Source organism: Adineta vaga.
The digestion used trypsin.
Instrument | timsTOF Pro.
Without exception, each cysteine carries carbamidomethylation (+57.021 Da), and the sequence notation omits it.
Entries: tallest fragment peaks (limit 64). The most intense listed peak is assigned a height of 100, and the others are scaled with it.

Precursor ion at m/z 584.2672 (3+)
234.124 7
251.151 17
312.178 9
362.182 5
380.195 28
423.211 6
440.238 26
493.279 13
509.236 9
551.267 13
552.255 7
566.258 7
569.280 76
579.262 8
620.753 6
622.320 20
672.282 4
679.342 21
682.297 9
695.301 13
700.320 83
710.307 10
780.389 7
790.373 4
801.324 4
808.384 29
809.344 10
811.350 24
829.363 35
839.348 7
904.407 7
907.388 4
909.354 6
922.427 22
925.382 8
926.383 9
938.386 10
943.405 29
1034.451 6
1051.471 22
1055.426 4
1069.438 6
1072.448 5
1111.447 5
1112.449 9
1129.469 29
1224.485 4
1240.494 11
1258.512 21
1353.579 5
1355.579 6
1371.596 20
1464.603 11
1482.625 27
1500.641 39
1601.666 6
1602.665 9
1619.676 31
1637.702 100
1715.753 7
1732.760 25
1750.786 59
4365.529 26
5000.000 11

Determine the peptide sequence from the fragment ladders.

Precursor m/z = 584.2672, charge = 3+, neutral mass = 1749.780 Da.

y series, C-terminal residue first, counted from water plus a proton (19.018):
y2 312.178: +293.160 = a mass that would fit H + R
y3 440.238: +128.060 = Q
y4 569.280: +129.042 = E
y5 700.320: +131.040 = M
y6 829.363: +129.043 = E
y7 943.405: +114.042 = N
y8 1072.448: +129.043 = E
y9 1129.469: +57.021 = G
y10 1258.512: +129.043 = E
y11 1371.596: +113.084 = L/I
y12 1500.641: +129.045 = E
y13 1637.702: +137.061 = H
Going from the last y ion to the whole peptide (MH+): 113.09 = L/I

b-ion series, N-terminus onward, starting at 1.007 (a proton):
b2 251.151: +250.144 = a mass that would fit H + L/I
b3 380.195: +129.044 = E
b4 493.279: +113.084 = L/I
b5 622.320: +129.041 = E
b6 679.342: +57.022 = G
b7 808.384: +129.042 = E
b8 922.427: +114.043 = N
b9 1051.471: +129.044 = E

The steps fix LHELEGENEMEQ[293.160], where a mass stands for residues that they leave open. L = Leu or Ile.

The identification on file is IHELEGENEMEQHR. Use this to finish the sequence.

Gap 293.160 -> HR (293.160)
Calculated mass 1749.774 Da; observed 1749.780 Da.

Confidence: 99%
Peak annotations:
y_13	1637.702
y_5	700.320
y_4	569.280
parent	1750.786
y_12	1500.641
y_6	829.363
y_13-H2O	1619.676
y_9	1129.469
b_7	808.384
y_7	943.405
b_3	380.195
y_12-H2O	1482.625
y_3	440.238
y_6-H2O	811.350
b_9	1051.471
b_8	922.427
y_10	1258.512
b_6	679.342
y_11	1371.596
b_5	622.320
b_2	251.151
b_4	493.279
y_4-H2O	551.267
y_10-H2O	1240.494
y_2	312.178
y_7-NH3	926.383
internal-HELE	509.236
y_9-NH3	1112.449
a_7	780.389
y_4-NH3	552.255
y_10-H2O++	620.753
b_9-NH3	1034.451
y_3-NH3	423.211
y_11-H2O	1353.579
b_3-H2O	362.182
y_8	1072.448
b_7-H2O	790.373
y_8-NH3	1055.426